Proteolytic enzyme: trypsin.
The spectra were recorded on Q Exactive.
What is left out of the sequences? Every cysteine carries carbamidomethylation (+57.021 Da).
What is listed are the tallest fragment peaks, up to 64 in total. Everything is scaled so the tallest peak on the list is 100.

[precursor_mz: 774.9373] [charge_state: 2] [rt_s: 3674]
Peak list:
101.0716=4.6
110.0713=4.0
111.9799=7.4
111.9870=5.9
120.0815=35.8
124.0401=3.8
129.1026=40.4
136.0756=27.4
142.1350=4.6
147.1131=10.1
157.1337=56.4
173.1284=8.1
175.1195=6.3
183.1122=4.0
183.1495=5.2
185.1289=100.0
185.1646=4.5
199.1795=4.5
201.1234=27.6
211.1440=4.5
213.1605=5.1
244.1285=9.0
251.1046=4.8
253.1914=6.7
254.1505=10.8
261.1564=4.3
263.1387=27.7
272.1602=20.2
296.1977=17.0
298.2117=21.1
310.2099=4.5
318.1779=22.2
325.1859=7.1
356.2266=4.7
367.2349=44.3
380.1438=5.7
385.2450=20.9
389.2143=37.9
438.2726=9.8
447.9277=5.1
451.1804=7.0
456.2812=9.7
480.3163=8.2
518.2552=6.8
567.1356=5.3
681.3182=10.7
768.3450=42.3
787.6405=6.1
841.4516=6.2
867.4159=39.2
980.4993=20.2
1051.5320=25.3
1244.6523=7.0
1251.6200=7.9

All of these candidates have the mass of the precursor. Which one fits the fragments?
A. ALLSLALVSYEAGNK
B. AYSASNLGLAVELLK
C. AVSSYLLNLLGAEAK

A = ALLSLALVSYEAGNK.

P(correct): 99%
Annotated peaks: 129.1026 y1-H2O+, 136.0756 imm. Y, 147.1131 y1+, 157.1337 a2+, 173.1284 internal LS-CO, 183.1122 internal LS-H2O, 185.1289 b2+, 185.1646 internal LV-CO, 201.1234 internal LS, 213.1605 internal LV, 244.1285 y2-NH3+, 254.1505 internal SLA-H2O, 261.1564 y2+, 272.1602 internal SLA, 298.2117 b3+, 318.1779 y3+, 367.2349 b4-H2O+, 380.1438 internal SYE, 385.2450 b4+, 389.2143 y4+, 451.1804 internal SYEA, 480.3163 b5-H2O+, 518.2552 y5+, 681.3182 y6+, 768.3450 y7+, 867.4159 y8+, 980.4993 y9+, 1051.5320 y10+